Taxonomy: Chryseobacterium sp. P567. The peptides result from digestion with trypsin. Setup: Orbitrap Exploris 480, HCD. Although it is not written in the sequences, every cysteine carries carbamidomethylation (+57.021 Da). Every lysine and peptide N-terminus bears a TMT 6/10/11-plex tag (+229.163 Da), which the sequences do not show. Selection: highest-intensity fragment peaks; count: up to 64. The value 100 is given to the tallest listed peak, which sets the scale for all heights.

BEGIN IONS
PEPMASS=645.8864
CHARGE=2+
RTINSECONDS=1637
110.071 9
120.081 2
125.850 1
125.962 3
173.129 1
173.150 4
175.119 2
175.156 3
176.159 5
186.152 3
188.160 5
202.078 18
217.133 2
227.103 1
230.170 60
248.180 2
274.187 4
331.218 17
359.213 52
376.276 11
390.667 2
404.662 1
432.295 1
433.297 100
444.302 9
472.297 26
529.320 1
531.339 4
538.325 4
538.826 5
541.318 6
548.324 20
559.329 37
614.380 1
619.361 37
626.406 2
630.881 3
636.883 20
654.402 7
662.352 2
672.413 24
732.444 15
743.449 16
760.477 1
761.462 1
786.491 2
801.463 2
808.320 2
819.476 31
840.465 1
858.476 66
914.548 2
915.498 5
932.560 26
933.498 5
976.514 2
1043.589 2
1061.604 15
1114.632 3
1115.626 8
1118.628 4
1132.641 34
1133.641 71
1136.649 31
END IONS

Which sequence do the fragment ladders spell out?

Neutral precursor mass: 1289.758 Da, from m/z 645.8864 at charge 2+.

The y series is read from the C-terminus and starts from water plus a proton (19.018):
y1 376.276: +357.258 = K(+229.16)
y2 433.297: +57.021 = G
y3 548.324: +115.027 = D
y4 619.361: +71.037 = A
y5 732.444: +113.083 = L/I
y6 819.476: +87.032 = S
y7 932.560: +113.084 = L/I
Step from the final y ion to the whole peptide (MH+): 358.21 = E with the terminal +229.16

With a proton (1.007) as the starting point, the b ladder from the N-terminus reads:
b1 359.213: +358.206 = E with the terminal +229.16
b2 472.297: +113.084 = L/I
b3 559.329: +87.032 = S
b4 672.413: +113.084 = L/I
b5 743.449: +71.036 = A
b6 858.476: +115.027 = D
b7 915.498: +57.022 = G
From: last b ion; to: whole peptide (MH+ - H2O); difference: 357.26 = K(+229.16)

The matching peptide is ELSIADGK; 1289.760 Da is its calculated mass. The mass differences alone cannot distinguish L from I.

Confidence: 0.99
Fragment matches: y2 = 433.297 | b6 = 858.476 | intact tag = 230.170 | b1 = 359.213 | y4 = 619.361 | b3 = 559.329 | y6 = 819.476 | b2 = 472.297 | y7 = 932.560 | b4 = 672.413 | y3 = 548.324 | precursor-H2O 2+ = 636.883 | a1 = 331.218 | b5 = 743.449 | y5 = 732.444 | y1 = 376.276 | a2 = 444.302 | b4-H2O = 654.402 | b3-H2O = 541.318 | b7 = 915.498 | a3 = 531.339 | y7-H2O = 914.548 | y6-H2O = 801.463 | b6-H2O = 840.465